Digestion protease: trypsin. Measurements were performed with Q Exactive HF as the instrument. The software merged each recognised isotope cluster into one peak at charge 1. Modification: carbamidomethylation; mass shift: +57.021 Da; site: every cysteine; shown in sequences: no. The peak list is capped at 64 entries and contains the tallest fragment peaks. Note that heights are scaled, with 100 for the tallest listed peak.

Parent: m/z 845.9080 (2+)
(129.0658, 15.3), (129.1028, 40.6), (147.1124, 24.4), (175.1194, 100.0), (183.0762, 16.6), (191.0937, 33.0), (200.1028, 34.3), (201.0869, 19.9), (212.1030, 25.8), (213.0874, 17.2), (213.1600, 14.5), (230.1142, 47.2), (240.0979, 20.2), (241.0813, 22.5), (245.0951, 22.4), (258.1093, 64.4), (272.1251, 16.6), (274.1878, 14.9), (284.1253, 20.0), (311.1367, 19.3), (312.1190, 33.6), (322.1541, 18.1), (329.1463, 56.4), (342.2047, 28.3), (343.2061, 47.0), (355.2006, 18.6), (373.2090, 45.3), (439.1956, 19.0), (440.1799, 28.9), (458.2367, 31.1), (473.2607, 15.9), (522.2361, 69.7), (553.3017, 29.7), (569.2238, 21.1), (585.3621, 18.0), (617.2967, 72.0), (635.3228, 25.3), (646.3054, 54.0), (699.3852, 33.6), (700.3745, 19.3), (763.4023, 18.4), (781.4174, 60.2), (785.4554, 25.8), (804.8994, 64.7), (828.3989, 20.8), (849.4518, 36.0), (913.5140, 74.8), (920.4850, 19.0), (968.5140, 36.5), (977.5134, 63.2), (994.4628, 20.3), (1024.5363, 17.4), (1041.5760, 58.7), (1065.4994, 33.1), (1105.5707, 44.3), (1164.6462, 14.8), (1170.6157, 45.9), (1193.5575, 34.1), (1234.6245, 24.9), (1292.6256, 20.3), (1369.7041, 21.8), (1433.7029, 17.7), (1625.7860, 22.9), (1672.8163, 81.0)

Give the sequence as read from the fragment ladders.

The precursor ion (m/z 845.9080, charge 2+) has a neutral mass of 1689.801 Da.

Reading from the C-terminal end, the y series starts at water plus a proton (19.018):
y1 175.1194: +156.1016 = R
y2 322.1541: +147.0347 = M(+15.99)
y4 522.2361: +200.0820 = possibly A + E (order not shown)
y5 635.3228: +113.0867 = L/I
y7 849.4518: +214.1290 = possibly L/I + T (order not shown)
y8 920.4850: +71.0332 = A
y9 977.5134: +57.0284 = G
y10 1105.5707: +128.0573 = Q
y11 1234.6245: +129.0538 = E
y13 1433.7029: +199.0784 = possibly A + Q (order not shown)
From the final y ion to the full peptide (MH+): 257.11 = possibly A + W, or E + Q (order not shown)

b series, read from the N-terminus, starting from a proton (1.007):
b2 258.1093: +257.1020 = possibly A + W, or C(+57.02) + P, or E + Q (order not shown)
b3 329.1463: +71.0370 = A

Given the precursor mass, the b ion at 329.1463 and the y ion at 1234.6245 break bonds that are 128.05 apart: Q

Putting the steps together: [gap 257.1020]AQEQGA[gap 214.1290]L[gap 200.0820]M[Oxidation]R. This is not a full sequence. I and L are not distinguished.

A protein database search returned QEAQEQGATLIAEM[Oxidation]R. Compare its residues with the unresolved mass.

QE weighs 257.101, for the gap of 257.1020.
TL weighs 214.132, for the gap of 214.1290.
AE weighs 200.080, for the gap of 200.0820.
Total: 1689.799 Da calculated, 1689.801 Da from the precursor.

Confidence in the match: 0.99
Assigned peaks: 175.1194 y1, 913.5140 y9-CH4SO, 522.2361 y4, 258.1093 b2, 977.5134 y9, 1041.5760 y10-CH4SO, 329.1463 b3, 230.1142 a2, 1170.6157 y11-CH4SO, 1105.5707 y10, 849.4518 y7, 312.1190 b3-NH3, 458.2367 y4-CH4SO, 440.1799 b4-NH3, 785.4554 y7-CH4SO, 635.3228 y5, 1234.6245 y11, 241.0813 b2-NH3, 1369.7041 y13-CH4SO, 569.2238 b5-NH3, 240.0979 b2-H2O, 311.1367 b3-H2O, 439.1956 b4-H2O, 920.4850 y8, 322.1541 y2, 1433.7029 y13